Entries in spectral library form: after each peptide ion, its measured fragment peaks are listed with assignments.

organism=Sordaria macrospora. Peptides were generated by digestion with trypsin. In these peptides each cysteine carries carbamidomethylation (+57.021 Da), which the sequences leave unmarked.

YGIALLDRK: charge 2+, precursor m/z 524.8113
-----
84.08 [2] <imm. K-NH3>
86.10 [89] <imm. L/I>
115.09 [4]
120.08 [2]
126.46 [1]
129.10 [4] <y1-H2O>
136.08 [43] <imm. Y>
143.08 [3]
143.12 [6] <int(GI-CO)>
147.11 [2] <y1>
148.08 [2]
157.10 [4]
157.13 [4] <int(IA-CO)>
167.08 [1]
171.11 [4] <int(GI)>
175.12 [5]
185.09 [7]
185.13 [7] <int(IA)>
193.10 [5] <a2>
197.13 [1]
197.40 [3]
221.09 [31] <b2>
242.15 [8] <int(GIA)>
289.15 [4]
301.81 [6]
303.21 [19] <y2>
306.18 [3] <a3>
314.15 [1]
322.71 [2] <y5 2+>
334.18 [24] <b3>
355.23 [2] <int(GIAL)>
358.23 [2] <y6 2+>
359.24 [1]
360.19 [2]
377.22 [5] <a4>
385.22 [1]
402.24 [2]
403.23 [7]
405.21 [13] <b4>
414.77 [5] <y7 2+>
418.24 [11] <y3>
443.28 [5] <y8 2+>
453.74 [9]
473.27 [4]
490.30 [4]
498.30 [1] <int(LLDR)>
513.32 [2] <y4-H2O>
516.32 [9]
531.33 [39] <y4>
569.34 [3]
575.31 [8]
587.35 [14]
626.40 [2] <y5-H2O>
644.41 [58] <y5>
697.42 [1]
715.45 [100] <y6>
722.38 [19]
757.44 [2]
809.42 [19]
819.39 [1]
828.53 [10] <y7>
885.55 [24] <y8>
906.46 [5]
908.47 [1]
-----
Probability: 0.99

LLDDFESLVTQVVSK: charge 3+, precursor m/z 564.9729
-----
119.08 [3]
120.08 [28] <imm. F>
136.08 [6]
147.11 [8] <y1>
173.13 [13] <int(SL-CO)>
199.18 [31] <a2>
201.12 [9] <int(SL)>
216.13 [5] <y2-H2O>
227.18 [15] <b2>
228.13 [4] <int(QV)>
230.11 [30] <int(TQ)>
231.06 [4] <int(DD)>
234.14 [30] <y2>
235.11 [8] <int(DF-CO)>
257.20 [13]
261.16 [4]
263.10 [5] <int(DF)>
272.12 [8]
277.12 [13] <int(FE)>
296.20 [6]
311.17 [5] <int(VTQ-H2O)>
312.16 [3]
329.18 [36] <int(VTQ)>
333.21 [26] <y3>
344.15 [6] <int(LDD)>
346.14 [3]
371.19 [5]
378.13 [9] <int(DDF)>
392.14 [6] <int(DFE)>
400.26 [5]
411.22 [4]
425.24 [4]
428.25 [21] <int(VTQV)>
432.28 [26] <y4>
445.28 [3]
457.23 [10] <b4>
461.16 [4]
491.21 [5] <int(LDDF)>
507.17 [3] <int(DDFE)>
516.31 [12]
526.25 [3]
543.32 [11] <y5-NH3>
560.34 [17] <y5>
574.25 [3]
576.20 [3]
576.30 [4] <a5>
604.30 [5] <b5>
629.40 [16]
646.36 [3]
661.39 [100] <y6>
685.39 [4]
689.27 [13]
695.34 [3]
712.36 [10]
742.46 [11]
760.45 [60] <y7>
802.36 [18] <b7-H2O>
813.53 [12]
814.52 [6]
820.37 [11] <b7>
874.54 [7]
934.46 [5]
960.57 [11] <y9>
981.59 [4]
-----
Probability: 0.99

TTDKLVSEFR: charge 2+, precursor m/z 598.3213
-----
84.08 [10] <imm. K-NH3>
102.06 [3] <imm. E>
126.44 [2]
126.47 [3]
129.07 [5]
129.10 [38]
130.09 [11]
147.11 [2]
157.10 [9]
173.13 [8]
175.10 [15] <a2>
175.12 [5] <y1>
185.09 [9] <b2-H2O>
197.27 [2]
201.12 [3]
203.10 [12] <b2>
209.09 [2]
218.15 [9]
226.12 [22]
244.13 [25] <int(DK)>
258.11 [2]
300.12 [9] <b3-H2O>
301.84 [2]
305.16 [3] <y2-NH3>
318.13 [5] <b3>
322.19 [45] <y2>
327.17 [2] <int(TDK-H2O)>
339.20 [3]
345.18 [5] <int(TDK)>
357.21 [3] <int(DKL)>
384.19 [2]
439.76 [8] <y7 2+>
446.22 [10] <b4>
451.23 [3] <y3>
497.27 [10] <y8 2+>
498.24 [25]
507.27 [3]
517.21 [2]
531.31 [3] <a5>
538.26 [44] <y4>
541.30 [10] <b5-H2O>
547.79 [8] <y9 2+>
559.31 [23] <b5>
567.30 [8]
580.31 [2]
589.31 [3] <precursor-H2O 2+>
619.32 [2] <y5-H2O>
636.33 [5]
637.33 [100] <y5>
658.37 [5] <b6>
736.37 [8]
737.37 [26]
750.41 [99] <y6>
751.40 [2]
760.38 [2]
778.33 [7]
836.44 [6]
878.50 [20] <y7>
898.42 [11]
938.49 [5]
993.54 [36] <y8>
995.48 [3]
1015.53 [4]
1100.77 [2]
-----
Probability: 0.99